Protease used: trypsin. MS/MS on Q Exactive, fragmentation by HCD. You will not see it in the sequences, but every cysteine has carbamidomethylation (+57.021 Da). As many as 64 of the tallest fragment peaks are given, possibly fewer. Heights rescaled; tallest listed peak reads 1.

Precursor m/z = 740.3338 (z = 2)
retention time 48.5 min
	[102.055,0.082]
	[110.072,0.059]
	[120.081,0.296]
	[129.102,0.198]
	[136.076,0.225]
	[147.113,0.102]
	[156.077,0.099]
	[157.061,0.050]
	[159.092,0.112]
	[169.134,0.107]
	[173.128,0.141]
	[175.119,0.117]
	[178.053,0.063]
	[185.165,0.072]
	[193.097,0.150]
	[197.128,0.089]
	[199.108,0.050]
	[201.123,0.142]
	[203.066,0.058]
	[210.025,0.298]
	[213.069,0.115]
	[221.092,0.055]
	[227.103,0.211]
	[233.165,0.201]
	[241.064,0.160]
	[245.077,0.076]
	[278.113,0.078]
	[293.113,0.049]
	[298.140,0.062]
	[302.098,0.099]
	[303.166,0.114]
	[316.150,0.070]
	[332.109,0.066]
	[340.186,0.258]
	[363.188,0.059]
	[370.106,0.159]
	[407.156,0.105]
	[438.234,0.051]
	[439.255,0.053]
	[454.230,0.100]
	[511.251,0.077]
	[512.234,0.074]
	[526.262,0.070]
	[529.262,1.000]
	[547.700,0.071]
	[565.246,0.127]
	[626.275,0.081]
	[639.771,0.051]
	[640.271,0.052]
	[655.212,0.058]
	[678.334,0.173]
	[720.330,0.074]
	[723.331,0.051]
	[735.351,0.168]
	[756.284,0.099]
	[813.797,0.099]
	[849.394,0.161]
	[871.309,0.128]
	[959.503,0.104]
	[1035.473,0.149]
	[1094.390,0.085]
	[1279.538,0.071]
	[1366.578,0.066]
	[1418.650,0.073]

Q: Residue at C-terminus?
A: Lysine, K.

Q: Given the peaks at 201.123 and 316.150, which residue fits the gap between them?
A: gap=115.027; residue=aspartate (D); residue mass=115.027

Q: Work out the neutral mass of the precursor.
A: The calculation (m/z − 1.00728) × 2 returns 1478.653 Da.

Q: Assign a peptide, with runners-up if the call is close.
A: ISDEWNGLSDSEK (confidence 99%)

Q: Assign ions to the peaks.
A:
E immonium 102.055
y1-H2O+ 129.102
y1+ 147.113
W immonium 159.092
a2+ 173.128
b2+ 201.123
b3-H2O+ 298.140
b3+ 316.150
internal-SDE 332.109
y3+ 363.188
y5+ 565.246
y11++ 640.271
y6+ 678.334
y7+ 735.351
y8+ 849.394
y9+ 1035.473
y11+ 1279.538
y12+ 1366.578